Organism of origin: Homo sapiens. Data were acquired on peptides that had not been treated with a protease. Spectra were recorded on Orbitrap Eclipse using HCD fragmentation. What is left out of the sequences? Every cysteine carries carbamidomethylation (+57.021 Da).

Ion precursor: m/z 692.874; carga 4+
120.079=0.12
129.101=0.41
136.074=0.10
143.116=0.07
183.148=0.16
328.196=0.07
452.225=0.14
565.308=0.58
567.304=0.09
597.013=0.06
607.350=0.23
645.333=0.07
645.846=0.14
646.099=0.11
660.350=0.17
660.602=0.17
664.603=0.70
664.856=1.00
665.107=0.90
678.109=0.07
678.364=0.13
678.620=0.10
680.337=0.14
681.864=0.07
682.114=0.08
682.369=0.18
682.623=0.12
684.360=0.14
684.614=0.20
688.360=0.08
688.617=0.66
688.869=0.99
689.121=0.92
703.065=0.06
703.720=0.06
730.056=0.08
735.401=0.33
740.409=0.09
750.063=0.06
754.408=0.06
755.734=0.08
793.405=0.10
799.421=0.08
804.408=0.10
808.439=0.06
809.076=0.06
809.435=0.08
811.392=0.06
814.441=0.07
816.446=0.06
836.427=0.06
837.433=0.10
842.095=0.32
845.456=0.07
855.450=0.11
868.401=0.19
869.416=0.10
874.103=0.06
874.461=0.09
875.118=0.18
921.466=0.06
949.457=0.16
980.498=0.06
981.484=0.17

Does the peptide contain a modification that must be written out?
Modifications to report: none.

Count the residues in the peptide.
It contains 23 residues.

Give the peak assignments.
565.308 y(5)
680.337 y(6) +D
868.401 y(8) +GM
981.484 y(9) +L
740.409 y(13)^2
607.350 y(16)^3 +LAR
755.734 y(19)^3 +RCE
949.457 b(7)
816.446 b(13)^2
735.401 b(18)^3
754.408 b(19)^3 +G
328.196 y(3)-NH3
845.456 y(15)-NH3^2
921.466 a(7)
688.617 prec-NH3^4
120.079 immonium F
136.074 immonium Y
688.869 prec-NH3^4+i
689.121 prec-NH3^4+2i

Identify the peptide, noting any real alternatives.
KVFERCELARTLKRLGMDGYRGI (99%)

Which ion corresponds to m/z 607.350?
m/z 607.350 is assigned as y(16)^3, that is, the last 16 residues (LARTLKRLGMDGYRGI), charge 3+.

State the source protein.
Lysozyme C (LYZ, P61626), residues 19 to 41.

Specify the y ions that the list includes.
y5, y6, y8, y9, y13, y16 and y19.

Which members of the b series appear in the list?
b7, b13, b18 and b19.